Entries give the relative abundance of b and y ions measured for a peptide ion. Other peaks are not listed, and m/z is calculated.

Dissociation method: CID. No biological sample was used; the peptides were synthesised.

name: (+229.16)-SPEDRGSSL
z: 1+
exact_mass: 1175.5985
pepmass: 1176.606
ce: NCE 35
mz_values: [414.2550, 519.2885, 543.2976, 634.3155, 658.3245, 763.3581, 814.4257, 860.4108, 871.4471, 958.4791, 1045.5111]
intensity_values: [4.0, 100.0, 5.0, 50.0, 45.0, 3.0, 27.0, 35.0, 6.0, 13.0, 30.0]
ann: ["b2", "y5", "b3", "y6", "b4", "y7", "b5", "y8", "b6", "b7", "b8"]

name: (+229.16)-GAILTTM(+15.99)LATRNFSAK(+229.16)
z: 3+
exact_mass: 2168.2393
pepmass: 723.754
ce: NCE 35
mz_values: [376.2757, 681.4133, 687.9025, 692.3845]
intensity_values: [50.0, 100.0, 100.0, 100.0]
ann: ["y1", "y4", "b11++", "y10++"]

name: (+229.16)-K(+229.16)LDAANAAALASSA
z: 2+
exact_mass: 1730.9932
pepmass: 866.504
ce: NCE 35
mz_values: [448.2402, 571.8503, 587.4281, 607.3689, 642.8875, 699.4294, 700.5121, 734.9481, 775.3945, 778.4641, 815.5391, 821.9800, 846.4316, 886.5762, 957.6133, 1071.6562, 1142.6934, 1213.7305, 1284.7676, 1397.8517]
intensity_values: [1.0, 12.0, 2.0, 34.0, 100.0, 81.0, 1.0, 77.0, 2.0, 30.0, 14.0, 15.0, 1.0, 2.0, 3.0, 2.0, 4.0, 6.0, 6.0, 2.0]
ann: ["y5", "b7++", "b1", "b8++", "b9++", "b10++", "b2", "b11++", "y9", "b12++", "b3", "b13++", "y10", "b4", "b5", "b6", "b7", "b8", "b9", "b10"]

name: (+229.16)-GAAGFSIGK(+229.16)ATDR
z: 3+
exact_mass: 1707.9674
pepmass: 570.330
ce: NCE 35
mz_values: [175.1190, 287.1917, 358.2288, 391.1936, 410.2479, 429.2659, 438.7587, 462.2307, 486.2874, 495.3007, 538.8167, 612.3509, 624.3793, 633.3558, 640.8616, 659.8978, 676.3802, 710.4216, 711.8987, 720.3878, 767.9351, 833.4719, 876.5101]
intensity_values: [10.0, 1.0, 3.0, 2.0, 1.0, 3.0, 5.0, 3.0, 9.0, 5.0, 5.0, 3.0, 15.0, 7.0, 5.0, 10.0, 6.0, 7.0, 5.0, 10.0, 100.0, 2.0, 2.0]
ann: ["y1", "b1", "b2", "y3", "y5++", "b3", "y6++", "y4", "b4", "y7++", "y8++", "y9++", "b9++", "b5", "y10++", "b10++", "y11++", "b11++", "y12++", "b6", "b12++", "b7", "y6"]

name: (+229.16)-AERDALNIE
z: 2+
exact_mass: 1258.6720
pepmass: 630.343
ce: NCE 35
mz_values: [261.1445, 301.2073, 351.1926, 375.1874, 386.7112, 415.7220, 430.2499, 443.2532, 480.2433, 488.2715, 500.2747, 556.8167, 559.3086, 586.3510, 701.3780, 772.4151, 830.4366, 885.4991, 959.4792, 999.5421, 1112.6261]
intensity_values: [4.6, 9.2, 35.4, 1.5, 6.2, 3.1, 33.8, 15.4, 9.2, 7.7, 100.0, 96.9, 66.2, 98.4, 23.1, 7.7, 13.8, 12.3, 6.2, 26.1, 3.1]
ann: ["y2", "b1", "b4++", "y3", "b5++", "y7++", "b2", "b6++", "y8++", "y4", "b7++", "b8++", "y5", "b3", "b4", "b5", "y7", "b6", "y8", "b7", "b8"]

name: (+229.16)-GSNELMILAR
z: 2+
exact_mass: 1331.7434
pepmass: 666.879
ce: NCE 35
mz_values: [246.1561, 287.1917, 302.1860, 359.2401, 374.2237, 472.3242, 488.2666, 603.3647, 617.3092, 716.4487, 730.3933, 845.4913, 861.4338, 959.5342, 974.5178, 1046.5663, 1087.6019, 1158.6390]
intensity_values: [3.0, 7.0, 2.0, 6.0, 6.0, 10.0, 14.0, 13.0, 54.0, 46.0, 57.0, 9.0, 100.0, 11.0, 67.0, 15.0, 37.0, 33.0]
ann: ["y2", "b1", "y5++", "y3", "b2", "y4", "b3", "y5", "b4", "y6", "b5", "y7", "b6", "y8", "b7", "y9", "b8", "b9"]

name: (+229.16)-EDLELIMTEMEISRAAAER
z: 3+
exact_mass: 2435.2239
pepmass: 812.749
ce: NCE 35
mz_values: [359.2128, 375.1987, 437.2487, 446.2358, 474.2397, 517.2729, 567.2902, 587.3238, 673.3740, 682.3354, 716.3664, 747.8556, 760.4060, 804.3976, 829.4504, 860.9396, 873.4901, 925.4609, 942.5345, 960.4865, 982.0030, 996.0050, 1002.5327, 1031.5236, 1039.5165, 1067.0421, 1073.5751, 1131.5634, 1133.5731, 1174.6227, 1262.6157, 1303.6653, 1363.6635, 1434.7058, 1494.7040, 1563.7484]
intensity_values: [10.0, 5.0, 10.0, 9.0, 66.0, 14.0, 33.0, 54.0, 11.0, 13.0, 65.0, 94.0, 23.0, 16.0, 60.0, 45.0, 5.0, 100.0, 49.0, 25.0, 87.0, 14.0, 24.0, 32.0, 40.0, 25.0, 18.0, 77.0, 9.0, 4.0, 2.0, 8.0, 1.0, 4.0, 2.0, 6.0]
ann: ["b1", "y3", "y8++", "y4", "b2", "y5", "y10++", "b3", "y6", "y12++", "b4", "y13++", "y7", "y14++", "b5", "y15++", "y8", "y16++", "b6", "b14++", "y17++", "b15++", "y9", "b16++", "y18++", "b17++", "b7", "b18++", "y10", "b8", "y11", "b9", "y12", "b10", "y13", "b11"]

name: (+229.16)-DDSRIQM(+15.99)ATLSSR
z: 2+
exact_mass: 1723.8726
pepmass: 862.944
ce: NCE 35
mz_values: [460.2241, 633.3351, 634.3519, 690.8486, 1265.6631]
intensity_values: [50.0, 100.0, 50.0, 100.0, 16.7]
ann: ["b2", "y11++", "y6", "y12++", "y11"]

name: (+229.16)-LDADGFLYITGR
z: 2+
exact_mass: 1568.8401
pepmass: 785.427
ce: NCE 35
mz_values: [333.1881, 343.2543, 361.7134, 446.2722, 458.2812, 529.3184, 609.3355, 644.3453, 701.3668, 722.4196, 848.4351, 869.4880, 926.5094, 961.5192, 1041.5364, 1112.5735, 1124.5825, 1227.6005, 1237.6666, 1338.7142, 1395.7357]
intensity_values: [3.0, 9.0, 1.0, 4.0, 49.0, 6.0, 6.0, 92.0, 6.0, 5.0, 18.0, 3.0, 100.0, 23.0, 10.0, 49.0, 19.0, 21.0, 9.0, 2.0, 4.0]
ann: ["y3", "b1", "y6++", "y4", "b2", "b3", "y5", "b4", "b5", "y6", "b6", "y7", "y8", "b7", "y9", "y10", "b8", "y11", "b9", "b10", "b11"]

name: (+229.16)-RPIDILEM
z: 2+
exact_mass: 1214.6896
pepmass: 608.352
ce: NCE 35
mz_values: [279.1009, 356.2212, 386.2713, 392.1850, 412.7632, 469.3052, 483.3241, 505.2690, 533.8265, 596.4081, 711.4351, 824.5192, 830.4328, 937.6032, 1066.6458]
intensity_values: [3.0, 34.0, 4.0, 2.0, 14.0, 60.0, 1.0, 1.0, 100.0, 4.0, 7.0, 6.0, 2.0, 10.0, 3.0]
ann: ["y2", "b4++", "b1", "y3", "b5++", "b6++", "b2", "y4", "b7++", "b3", "b4", "b5", "y7", "b6", "b7"]

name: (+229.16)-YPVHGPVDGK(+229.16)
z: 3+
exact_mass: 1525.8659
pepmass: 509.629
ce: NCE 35
mz_values: [324.1999, 363.7104, 372.7263, 376.2757, 392.2212, 393.2336, 401.2370, 433.2972, 440.7476, 469.7665, 490.2863, 547.7952, 548.3242, 567.8271, 576.3060, 589.3547, 647.3926, 726.4136, 744.4453, 783.4351, 801.4668]
intensity_values: [2.0, 23.0, 21.0, 7.0, 46.0, 10.0, 21.0, 55.0, 9.0, 11.0, 42.0, 36.0, 100.0, 4.0, 3.0, 47.0, 14.0, 50.0, 20.0, 21.0, 20.0]
ann: ["y4++", "b4++", "y5++", "y1", "b5++", "b1", "y6++", "y2", "b6++", "y7++", "b2", "b8++", "y3", "y9++", "b9++", "b3", "y4", "b4", "y5", "b5", "y6"]